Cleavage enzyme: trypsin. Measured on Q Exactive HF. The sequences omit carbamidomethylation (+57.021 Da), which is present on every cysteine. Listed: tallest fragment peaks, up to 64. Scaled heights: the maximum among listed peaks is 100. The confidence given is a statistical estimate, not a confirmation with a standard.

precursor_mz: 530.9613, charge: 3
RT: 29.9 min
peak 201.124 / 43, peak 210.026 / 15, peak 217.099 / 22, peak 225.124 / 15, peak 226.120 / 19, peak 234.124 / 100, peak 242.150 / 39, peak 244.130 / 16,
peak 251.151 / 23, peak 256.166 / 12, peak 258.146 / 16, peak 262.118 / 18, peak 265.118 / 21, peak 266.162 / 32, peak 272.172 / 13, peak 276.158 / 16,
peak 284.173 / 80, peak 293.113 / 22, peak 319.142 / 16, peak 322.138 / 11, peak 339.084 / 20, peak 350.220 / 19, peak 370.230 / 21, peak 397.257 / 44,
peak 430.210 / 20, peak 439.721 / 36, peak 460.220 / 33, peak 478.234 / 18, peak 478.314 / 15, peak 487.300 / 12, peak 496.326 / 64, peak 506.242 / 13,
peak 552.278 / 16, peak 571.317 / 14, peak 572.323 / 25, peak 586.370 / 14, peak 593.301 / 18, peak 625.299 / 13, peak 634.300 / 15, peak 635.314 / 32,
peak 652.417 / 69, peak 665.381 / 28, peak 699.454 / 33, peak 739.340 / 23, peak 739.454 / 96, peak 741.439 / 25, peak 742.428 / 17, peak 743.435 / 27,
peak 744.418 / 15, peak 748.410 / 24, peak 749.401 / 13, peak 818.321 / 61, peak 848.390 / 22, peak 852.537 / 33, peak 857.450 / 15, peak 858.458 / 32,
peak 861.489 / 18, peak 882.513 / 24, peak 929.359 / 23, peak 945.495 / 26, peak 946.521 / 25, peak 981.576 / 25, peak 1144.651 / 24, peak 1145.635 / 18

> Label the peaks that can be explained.
226.12 (int SGV-H2O), 234.12 (a2), 244.13 (int SGV), 256.17 (int GVV), 258.15 (int LSG), 262.12 (b2), 266.16 (y2-H2O), 284.17 (y2), 319.14 (b3), 350.22 (int VLH), 370.23 (y7++), 397.26 (y3), 430.21 (b4-NH3), 478.23 (int GKYE), 478.31 (y4-H2O), 496.33 (y4), 652.42 (y6), 665.38 (y12++), 739.34 (b6), 739.45 (y7), 852.54 (y8), 981.58 (y9), 1144.65 (y10)

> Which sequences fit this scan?
NFGKYELSGVVLHK (0.99)

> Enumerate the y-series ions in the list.
y2, y3, y4, y6, y7, y8, y9, y10 and y12.

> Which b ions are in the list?
b2, b3 and b6.